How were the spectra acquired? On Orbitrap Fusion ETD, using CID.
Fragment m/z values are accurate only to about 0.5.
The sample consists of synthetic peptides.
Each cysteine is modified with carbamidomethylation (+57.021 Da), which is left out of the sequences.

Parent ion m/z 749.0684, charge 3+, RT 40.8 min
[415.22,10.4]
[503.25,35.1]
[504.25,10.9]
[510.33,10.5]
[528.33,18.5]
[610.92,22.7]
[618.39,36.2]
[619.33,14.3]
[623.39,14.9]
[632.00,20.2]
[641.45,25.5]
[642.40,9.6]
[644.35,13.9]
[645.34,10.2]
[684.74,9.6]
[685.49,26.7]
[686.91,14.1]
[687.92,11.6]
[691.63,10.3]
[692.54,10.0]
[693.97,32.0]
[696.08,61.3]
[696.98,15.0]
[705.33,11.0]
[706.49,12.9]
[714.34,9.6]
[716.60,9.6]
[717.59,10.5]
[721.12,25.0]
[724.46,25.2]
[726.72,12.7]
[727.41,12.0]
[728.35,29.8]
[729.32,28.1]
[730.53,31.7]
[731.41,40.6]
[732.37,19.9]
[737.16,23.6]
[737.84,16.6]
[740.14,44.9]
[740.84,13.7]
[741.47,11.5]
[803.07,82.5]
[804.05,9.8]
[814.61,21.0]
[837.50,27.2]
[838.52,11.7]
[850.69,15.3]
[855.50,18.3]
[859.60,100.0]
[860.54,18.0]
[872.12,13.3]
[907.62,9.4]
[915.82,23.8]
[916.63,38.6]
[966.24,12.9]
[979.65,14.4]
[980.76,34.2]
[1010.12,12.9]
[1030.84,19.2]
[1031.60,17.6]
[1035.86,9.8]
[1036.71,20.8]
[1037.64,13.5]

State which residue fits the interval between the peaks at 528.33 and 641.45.
The spacing of 113.12 matches leucine or isoleucine (L/I), whose residue mass is 113.08.

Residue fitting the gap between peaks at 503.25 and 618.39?
Difference 115.14, in line with aspartate (D) (residue mass 115.03).

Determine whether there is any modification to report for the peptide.
No modification to report.

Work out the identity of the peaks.
503.25: y4
618.39: y5 +D
632.00: y10++
696.08: y11++ +K
803.07: y13++ +TL
980.76: y16++ +EIL
415.22: b4
528.33: b5 +I
641.45: b6 +L
855.50: b8 +TL
693.97: b12++
814.61: b14++ +IQ
872.12: b15++ +D
979.65: b17++ +SQ
510.33: b5-H2O
724.46: b7-H2O
859.60: y7 or y14++
915.82: b16++ or y15++
504.25: y4 M+1
619.33: y5 M+1
642.40: b6 M+1

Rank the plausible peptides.
ATLEILTLKDCQIQDSQLR
Reliability: 0.99
Lower-ranked matches: none close

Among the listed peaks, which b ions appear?
b4, b5, b6, b8, b12, b14, b15 and b17.

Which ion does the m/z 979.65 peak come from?
You are looking at b17++ at m/z 979.65, which corresponds to the first 17 residues (ATLEILTLKDCQIQDSQ), charge 2+.

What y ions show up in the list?
y4, y5, y10, y11, y13 and y16.